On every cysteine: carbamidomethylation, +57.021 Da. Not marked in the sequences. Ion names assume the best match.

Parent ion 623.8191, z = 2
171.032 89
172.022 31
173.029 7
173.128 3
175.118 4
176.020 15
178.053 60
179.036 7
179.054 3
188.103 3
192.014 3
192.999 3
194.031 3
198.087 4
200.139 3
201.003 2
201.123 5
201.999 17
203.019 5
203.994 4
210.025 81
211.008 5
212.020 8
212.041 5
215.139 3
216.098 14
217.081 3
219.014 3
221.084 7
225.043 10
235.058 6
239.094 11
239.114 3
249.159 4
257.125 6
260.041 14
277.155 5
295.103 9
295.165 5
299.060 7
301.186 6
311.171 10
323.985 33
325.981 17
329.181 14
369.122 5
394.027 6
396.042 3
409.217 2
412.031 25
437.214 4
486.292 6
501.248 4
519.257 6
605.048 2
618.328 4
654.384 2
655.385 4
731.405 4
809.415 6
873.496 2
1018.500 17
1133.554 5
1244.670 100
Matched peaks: y_2-18 at 239.11 | y_2 at 257.13 | y_4-18 at 501.25 | y_4 at 519.26 | y_5 at 618.33 | y_6 at 731.41 | y_10 at 1133.55
First choice: IGSEELVYVTH
Match confidence: leaning, 75%
Observed mass: 1245.624 Da

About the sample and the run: The material is from Mus musculus. The protease here was trypsin. The instrument in this experiment was Q Exactive HF. Where isotope peaks gave a fragment's charge, it was converted to its singly charged m/z.